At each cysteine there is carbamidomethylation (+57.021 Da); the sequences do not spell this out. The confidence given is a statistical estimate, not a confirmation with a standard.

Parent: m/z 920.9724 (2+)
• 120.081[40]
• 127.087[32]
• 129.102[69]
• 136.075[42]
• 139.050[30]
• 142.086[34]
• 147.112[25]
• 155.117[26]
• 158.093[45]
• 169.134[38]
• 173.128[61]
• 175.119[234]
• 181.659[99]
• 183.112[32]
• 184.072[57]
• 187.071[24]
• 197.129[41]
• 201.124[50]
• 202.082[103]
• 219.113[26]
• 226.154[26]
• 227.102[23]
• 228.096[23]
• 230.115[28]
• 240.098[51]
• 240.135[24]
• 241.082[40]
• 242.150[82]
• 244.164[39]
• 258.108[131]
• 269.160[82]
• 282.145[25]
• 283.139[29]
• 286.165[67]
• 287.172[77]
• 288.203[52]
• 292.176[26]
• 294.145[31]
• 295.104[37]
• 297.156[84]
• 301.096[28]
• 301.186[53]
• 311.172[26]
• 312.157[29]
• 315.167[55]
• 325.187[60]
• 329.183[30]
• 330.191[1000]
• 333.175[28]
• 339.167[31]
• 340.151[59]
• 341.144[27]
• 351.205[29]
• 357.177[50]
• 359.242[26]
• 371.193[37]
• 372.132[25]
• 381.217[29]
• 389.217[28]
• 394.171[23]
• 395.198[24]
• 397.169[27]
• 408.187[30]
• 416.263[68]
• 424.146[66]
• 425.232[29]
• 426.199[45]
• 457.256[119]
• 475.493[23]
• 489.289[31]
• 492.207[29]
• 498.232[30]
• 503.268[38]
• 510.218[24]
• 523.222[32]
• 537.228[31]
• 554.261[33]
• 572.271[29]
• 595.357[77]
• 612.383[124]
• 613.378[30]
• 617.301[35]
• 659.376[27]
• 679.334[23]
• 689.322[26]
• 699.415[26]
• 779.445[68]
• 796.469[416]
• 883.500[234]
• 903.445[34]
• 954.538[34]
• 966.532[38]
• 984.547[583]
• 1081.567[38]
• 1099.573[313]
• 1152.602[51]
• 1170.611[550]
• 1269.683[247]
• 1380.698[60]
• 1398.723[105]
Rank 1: GGSLQEVADTSPSPVGAIR
ID confidence: 0.99
PTMs: none; Formula: C77H129N23O29; Calculated monoisotopic mass: 1839.9327 Da; Mass error: -1.3 ppm; Matched intensity: 60%; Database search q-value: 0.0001; From protein: Probable peptidoglycan biosynthesis protein MviN (mviN, P9WJK3); Precursor neutral mass: 1839.930 Da
Peak assignments: 984.55 [y10] | 1170.61 [y12] | 796.47 [y8] | 1099.57 [y11] | 1269.68 [y13] | 175.12 [y1] | 883.50 [y9] | 258.11 [QE internal] | 612.38 [y6] | 1398.72 [y14] | 202.08 [b3] | 297.16 [b4-H2O] | 242.15 [LQ internal] | 595.36 [y6-NH3] | 287.17 [a4] | 779.45 [y8-NH3] | 416.26 [y4] | 173.13 [SL-CO internal] | 325.19 [PVGA internal] | 184.07 [b3-H2O] | 315.17 [b4] | 288.20 [y2] | 240.10 [QE-H2O internal] | 1152.60 [y12-H2O] | 357.18 [QEV internal] | 201.12 [SL internal] | 158.09 [y1-NH3] | 426.20 [b5-NH3] | 197.13 [PV internal] | 966.53 [y10-H2O] | 1081.57 [y11-H2O] | 169.13 [PV-CO internal] | 371.19 [LQE internal] | 554.26 [b6-H2O] | 183.11 [SL-H2O internal] | 339.17 [QEV-H2O internal] | 329.18 [SLQ internal] | 572.27 [b6] | 230.12 [QE-CO internal] | 699.42 [y7] | 359.24 [y3] | 311.17 [SLQ-H2O internal] | 282.15 [PSP internal] | 187.07 [AD internal]

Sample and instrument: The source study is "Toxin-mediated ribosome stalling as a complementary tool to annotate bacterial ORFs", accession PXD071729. The sample was taken from Mycobacterium tuberculosis H37Rv. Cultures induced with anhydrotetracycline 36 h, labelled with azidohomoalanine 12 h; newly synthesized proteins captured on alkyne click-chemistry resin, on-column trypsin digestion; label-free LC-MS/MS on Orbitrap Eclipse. Enzymatic digestion was performed using trypsin. Source instrument: Orbitrap Eclipse.